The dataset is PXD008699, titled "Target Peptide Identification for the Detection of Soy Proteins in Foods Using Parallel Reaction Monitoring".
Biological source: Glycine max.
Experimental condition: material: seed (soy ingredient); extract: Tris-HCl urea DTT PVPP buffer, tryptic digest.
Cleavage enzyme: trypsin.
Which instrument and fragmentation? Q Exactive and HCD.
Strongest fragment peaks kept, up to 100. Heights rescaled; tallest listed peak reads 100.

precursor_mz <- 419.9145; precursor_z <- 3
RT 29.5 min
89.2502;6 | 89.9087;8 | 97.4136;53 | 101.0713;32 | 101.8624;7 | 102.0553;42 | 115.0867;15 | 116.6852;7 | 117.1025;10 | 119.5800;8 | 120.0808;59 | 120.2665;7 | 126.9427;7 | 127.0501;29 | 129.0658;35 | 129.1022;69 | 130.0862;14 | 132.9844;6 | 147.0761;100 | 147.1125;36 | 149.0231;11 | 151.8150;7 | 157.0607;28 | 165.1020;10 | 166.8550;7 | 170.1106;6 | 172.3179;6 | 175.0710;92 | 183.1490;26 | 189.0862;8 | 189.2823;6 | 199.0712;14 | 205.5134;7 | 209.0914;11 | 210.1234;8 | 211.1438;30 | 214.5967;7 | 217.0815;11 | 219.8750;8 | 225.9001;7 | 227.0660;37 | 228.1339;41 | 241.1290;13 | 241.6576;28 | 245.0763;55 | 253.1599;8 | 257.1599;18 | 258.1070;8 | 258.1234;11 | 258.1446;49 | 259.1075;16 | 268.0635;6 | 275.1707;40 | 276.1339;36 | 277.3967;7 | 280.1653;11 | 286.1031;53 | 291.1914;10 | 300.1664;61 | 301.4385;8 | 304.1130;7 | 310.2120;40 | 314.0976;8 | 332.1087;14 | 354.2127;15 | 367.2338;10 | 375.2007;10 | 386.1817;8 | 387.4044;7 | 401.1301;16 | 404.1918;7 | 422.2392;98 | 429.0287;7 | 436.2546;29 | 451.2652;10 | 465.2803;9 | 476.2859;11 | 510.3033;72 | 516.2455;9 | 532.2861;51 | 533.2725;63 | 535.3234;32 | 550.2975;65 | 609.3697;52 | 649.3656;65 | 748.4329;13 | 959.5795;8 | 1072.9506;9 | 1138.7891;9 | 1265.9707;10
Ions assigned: y1 +K (147.1125), y2 +Q (275.1707), y3 +F (422.2392), y4 +Q (550.2975), y5 +V (649.3656), y6 +V (748.4329), b2 +NK[Carbamidomethyl] (300.1664), b4 +PL (510.3033), b5 +V (609.3697), y1-18 (129.1022), y1-17 (130.0862), y2-18 (257.1599), y2-17 (258.1446), y4-18 (532.2861), y4-17 (533.2725), internal PLV (310.2120), internal VQF (375.2007), internal QFQ (404.1918), Imm-Q (101.0713), Imm-F (120.0808)
Likeliest peptide: NK[Carbamidomethyl]PLVVQFQK 45%; alternatively [Carbamidomethyl]-NKPLVVQFQK 25%
Positional isomers that this scan does not fully resolve.